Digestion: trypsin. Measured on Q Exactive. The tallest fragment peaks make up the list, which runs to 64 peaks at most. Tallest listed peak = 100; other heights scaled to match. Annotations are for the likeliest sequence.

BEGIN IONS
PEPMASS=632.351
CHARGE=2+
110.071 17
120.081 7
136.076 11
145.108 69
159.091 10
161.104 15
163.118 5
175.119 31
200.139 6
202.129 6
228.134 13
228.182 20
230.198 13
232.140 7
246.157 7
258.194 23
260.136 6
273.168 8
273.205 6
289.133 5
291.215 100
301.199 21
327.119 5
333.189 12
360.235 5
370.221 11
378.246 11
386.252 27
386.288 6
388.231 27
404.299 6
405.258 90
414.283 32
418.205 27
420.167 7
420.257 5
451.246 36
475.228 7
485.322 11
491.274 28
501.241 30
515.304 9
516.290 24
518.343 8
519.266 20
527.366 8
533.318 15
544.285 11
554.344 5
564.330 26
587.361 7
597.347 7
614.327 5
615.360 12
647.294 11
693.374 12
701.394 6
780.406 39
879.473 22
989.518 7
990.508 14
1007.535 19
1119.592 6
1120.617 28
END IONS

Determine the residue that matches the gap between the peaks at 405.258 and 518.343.
Subtraction gives 113.085, which matches the residue mass of leucine or isoleucine (L/I) (113.084).

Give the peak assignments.
* 291.215 = y1
* 405.258 = y2
* 145.108 = cleaved tag
* 388.231 = y2-NH3
* 647.294 = b4
* 518.343 = y3
* 232.140 = a1
* 420.167 = b2
* 260.136 = b1
* 273.205 = y1-H2O

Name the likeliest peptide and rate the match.
[+144.1021]-DC[+57.0215]LNVLNK[+144.1021] (near certain, 99%)

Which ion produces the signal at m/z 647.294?
m/z 647.294 is assigned as b4, that is, the first 4 residues (DCLN), charge 1+.